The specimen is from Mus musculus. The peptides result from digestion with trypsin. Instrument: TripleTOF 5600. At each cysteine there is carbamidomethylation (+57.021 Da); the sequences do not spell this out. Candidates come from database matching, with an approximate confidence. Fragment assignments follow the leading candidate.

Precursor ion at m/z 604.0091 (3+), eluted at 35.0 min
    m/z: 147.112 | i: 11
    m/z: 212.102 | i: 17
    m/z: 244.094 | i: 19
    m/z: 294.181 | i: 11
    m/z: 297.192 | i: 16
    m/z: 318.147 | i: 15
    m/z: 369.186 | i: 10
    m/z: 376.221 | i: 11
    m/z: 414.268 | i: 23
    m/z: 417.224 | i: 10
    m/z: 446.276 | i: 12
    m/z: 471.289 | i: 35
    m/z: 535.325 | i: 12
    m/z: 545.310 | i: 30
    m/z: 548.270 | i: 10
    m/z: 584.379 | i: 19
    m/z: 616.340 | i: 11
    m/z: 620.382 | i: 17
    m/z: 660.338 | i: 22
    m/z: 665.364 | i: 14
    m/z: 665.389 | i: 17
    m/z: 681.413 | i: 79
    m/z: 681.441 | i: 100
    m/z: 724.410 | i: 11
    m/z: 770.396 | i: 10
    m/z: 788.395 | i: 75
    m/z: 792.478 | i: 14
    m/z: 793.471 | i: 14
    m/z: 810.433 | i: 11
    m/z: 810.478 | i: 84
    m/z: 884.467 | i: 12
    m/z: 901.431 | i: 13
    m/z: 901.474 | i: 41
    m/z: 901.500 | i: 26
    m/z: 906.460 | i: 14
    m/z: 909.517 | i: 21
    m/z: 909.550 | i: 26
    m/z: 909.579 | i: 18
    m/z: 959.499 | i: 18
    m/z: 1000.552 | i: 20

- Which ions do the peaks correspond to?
    681.44 y7
  810.48 y8
  788.40 b7
  901.47 b8
  471.29 y5
  545.31 b5
  909.55 y9
  414.27 y4
  660.34 b6
  1000.55 b9
  244.09 internal DQ
  584.38 y6
  212.10 internal GPG
  318.15 internal M[Oxidation]GL
  535.33 internal PLGPGI
  884.47 b8-NH3
  446.28 y9-H2O++
  147.11 y1
  770.40 b7-H2O

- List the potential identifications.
  KM[Oxidation]GLVDQLVEPLGPGIK, 0.99